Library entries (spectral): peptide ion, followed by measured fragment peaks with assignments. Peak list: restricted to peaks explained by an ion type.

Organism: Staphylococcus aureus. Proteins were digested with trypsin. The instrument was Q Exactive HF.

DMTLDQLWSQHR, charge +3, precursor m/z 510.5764
110.0716 12 immonium H
159.0918 39 immonium W
175.1191 39 y1
187.1442 100 int TL-28
197.1286 16 int TL-18
215.1392 39 int TL
219.0799 76 a2
229.1180 7 int LD
244.0930 33 int DQ
247.0747 16 b2
295.1514 8 y2-17
312.1556 8 int TLD-18
312.1779 16 y2
330.1115 7 b3-18
330.1657 10 int TLD
357.1767 20 y5^2
440.2386 13 y3
469.2382 7 y7-17^2
527.2686 75 y4
696.3218 8 y5-17
713.3477 85 y5
826.4316 32 y6
937.4664 9 y7-17
954.4908 11 y7
1069.5172 20 y8
ID confidence: 99%

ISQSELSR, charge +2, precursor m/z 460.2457
84.0450 9 immonium E-18
86.0970 100 immonium L/I
101.0714 16 immonium Q
102.0555 3 immonium E
112.0873 3 immonium R-17
158.0925 5 y1-17
173.1286 13 a2
175.1191 15 y1
198.0873 3 int SQ-18
199.0718 2 int SE-18
201.1236 6 b2
216.0981 7 int SQ
217.0823 4 int SE
245.1248 5 y2-17
262.1512 10 y2
351.1826 9 y6-18^2
358.2083 2 y3-17
375.2351 11 y3
486.2660 2 y4-18
504.2778 8 y4
591.3098 24 y5
701.3590 2 y6-18
702.3434 4 y6-17
719.3686 8 y6
788.3931 2 y7-18
806.4005 14 y7
ID confidence: 99%

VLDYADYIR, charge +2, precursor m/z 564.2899
86.0970 100 immonium L/I
136.0759 31 immonium Y
158.0926 6 y1-17
175.1191 36 y1
185.1651 89 a2
201.1235 8 int LD-28
213.1599 23 b2
229.1185 8 int LD
249.1598 8 int YI-28
251.1027 21 int DY-28
271.1765 9 y2-17
277.1548 4 int YI
279.0975 16 int DY
288.2030 6 y2
328.1867 12 b3
350.1347 19 int DYA
434.2401 7 y3-17
451.2664 50 y3
465.1618 10 int DYAD
566.2934 13 y4
637.3304 23 y5
800.3937 41 y6
915.4208 44 y7
1028.5043 8 y8
ID confidence: 99%

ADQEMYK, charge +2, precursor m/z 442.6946
84.0451 26 immonium E-18
84.0814 50 immonium K-17
88.0399 16 immonium D
101.0715 40 immonium Q
104.0533 28 immonium M
129.1025 73 y1-18
130.0865 55 y1-17
136.0759 53 immonium Y
147.1130 100 y1
159.0767 54 a2
187.0716 41 b2
310.1763 63 y2
340.6573 9 y5-18^2
371.1385 12 int QEM-18
373.1359 25 int DQE
389.1492 13 int QEM
570.2596 12 y4
681.2914 16 y5-17
ID confidence: 98%

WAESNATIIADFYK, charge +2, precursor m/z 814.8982
120.0811 36 immonium F
129.1025 28 y1-18
130.0865 25 y1-17
136.0759 37 immonium Y
147.1129 41 y1
157.1337 24 int IA-28
159.0919 100 immonium W
185.1286 34 int IA
187.1443 29 int TI-28
197.1287 35 int TI-18
201.0872 17 int AE
215.1392 25 int TI
230.1291 47 a2
258.1237 40 b2
300.1553 19 int IAD
310.1761 31 y2
457.2444 34 y3
572.2709 22 y4
643.3074 36 y5
756.3928 36 y6
970.5282 19 y8
ID confidence: 99%